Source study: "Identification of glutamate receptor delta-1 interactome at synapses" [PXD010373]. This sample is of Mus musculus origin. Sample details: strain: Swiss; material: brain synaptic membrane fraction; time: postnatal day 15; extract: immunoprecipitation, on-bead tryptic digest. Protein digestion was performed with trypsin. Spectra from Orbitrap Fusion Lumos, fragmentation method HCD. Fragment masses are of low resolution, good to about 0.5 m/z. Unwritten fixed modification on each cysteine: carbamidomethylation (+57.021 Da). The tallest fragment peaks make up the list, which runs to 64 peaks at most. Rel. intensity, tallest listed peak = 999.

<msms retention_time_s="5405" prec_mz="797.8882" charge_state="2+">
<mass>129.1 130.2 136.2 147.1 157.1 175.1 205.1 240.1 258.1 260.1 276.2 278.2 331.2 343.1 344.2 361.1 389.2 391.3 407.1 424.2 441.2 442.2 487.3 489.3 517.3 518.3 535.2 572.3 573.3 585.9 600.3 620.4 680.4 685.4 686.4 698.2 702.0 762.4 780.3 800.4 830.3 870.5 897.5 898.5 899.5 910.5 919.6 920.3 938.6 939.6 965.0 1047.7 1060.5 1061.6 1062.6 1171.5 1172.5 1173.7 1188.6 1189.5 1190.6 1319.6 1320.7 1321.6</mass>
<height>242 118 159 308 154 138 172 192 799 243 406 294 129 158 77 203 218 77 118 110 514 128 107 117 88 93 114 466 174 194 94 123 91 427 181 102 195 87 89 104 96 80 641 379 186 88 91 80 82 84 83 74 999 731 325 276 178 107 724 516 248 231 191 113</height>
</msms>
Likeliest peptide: SSTMQYVILMYMK
Estimated probability: 0.99
Monoisotopic mass: 1593.7605 Da
Matched intensity: 71%
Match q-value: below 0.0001
Species: Mus musculus
Annotated peaks: y_1-18 = 129.1, imm(Y) = 136.2, y_1 or a_2 = 147.1, b_2-18 = 157.1, b_2 = 175.1, b_3-18 = 258.1, y_2-18 = 260.1, b_3 = 276.2, y_2 = 278.2, b_4-18 = 389.2, b_4 = 407.1, y_3-17 = 424.2, y_3 = 441.2, y_3 M+1 = 442.2, b_5-18 = 517.3, b_5-17 = 518.3, b_5 = 535.2, y_4 = 572.3, y_4 M+1 = 573.3, y_5 = 685.4, y_5 M+1 = 686.4, b_6 = 698.2, y_11-18^2 = 702.0, b_7-17 = 780.3, y_7 = 897.5, y_7 M+1 = 898.5, b_8 = 910.5, y_8 = 1060.5, y_8 M+1 = 1061.6, y_9 = 1188.6, y_9 M+1 = 1189.5, y_10 = 1319.6, y_10 M+1 = 1320.7